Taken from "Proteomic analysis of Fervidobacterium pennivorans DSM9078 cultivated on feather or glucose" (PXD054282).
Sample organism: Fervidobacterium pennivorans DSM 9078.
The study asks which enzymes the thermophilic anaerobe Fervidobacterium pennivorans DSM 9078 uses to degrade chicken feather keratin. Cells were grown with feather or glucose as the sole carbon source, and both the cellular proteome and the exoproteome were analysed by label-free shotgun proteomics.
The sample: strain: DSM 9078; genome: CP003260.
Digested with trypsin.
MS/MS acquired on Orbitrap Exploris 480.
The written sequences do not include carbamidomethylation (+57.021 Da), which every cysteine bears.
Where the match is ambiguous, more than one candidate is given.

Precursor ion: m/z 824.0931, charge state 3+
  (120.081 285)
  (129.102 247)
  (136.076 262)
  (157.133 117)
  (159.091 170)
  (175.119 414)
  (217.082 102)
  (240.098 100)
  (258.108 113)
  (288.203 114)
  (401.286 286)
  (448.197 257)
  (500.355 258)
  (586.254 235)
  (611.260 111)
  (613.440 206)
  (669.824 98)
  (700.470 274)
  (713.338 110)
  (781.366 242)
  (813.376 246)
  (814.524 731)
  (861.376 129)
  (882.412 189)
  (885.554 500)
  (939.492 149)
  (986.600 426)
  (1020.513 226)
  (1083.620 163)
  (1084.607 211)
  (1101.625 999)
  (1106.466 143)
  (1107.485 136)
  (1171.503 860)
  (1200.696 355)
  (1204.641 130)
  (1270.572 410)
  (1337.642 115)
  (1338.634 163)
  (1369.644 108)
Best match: YFHYGLTSSDVVDTANSLVLIR (prob. 0.99)
Mods: none
Molecular formula: C112H172N28O35
Calculated mass: 2469.2540 Da
Precursor mass error: +1.4 ppm
Source protein: Adenylosuccinate lyase (Ferpe_1988, H9UEU3)
Location: 87-108
Taxon: Fervidobacterium pennivorans
Precursor neutral mass: 2469.257 Da
Order taken from the database: Y1-H3, G5-L6, S8-D10, A15-N16
Peak labels:
mz,ion
1101.63,y10
1171.50,b10
885.55,y8
986.60,y9
175.12,y1
1270.57,b11
1200.70,y11
401.29,y3
120.08,immonium F
700.47,y6
136.08,immonium Y
500.36,y4
448.20,b3
781.37,b6
586.25,b10 2+
1084.61,y10-NH3
613.44,y5
882.41,b7
1083.62,y10-H2O
288.20,y2
611.26,b4
1369.64,b12
217.08,DT internal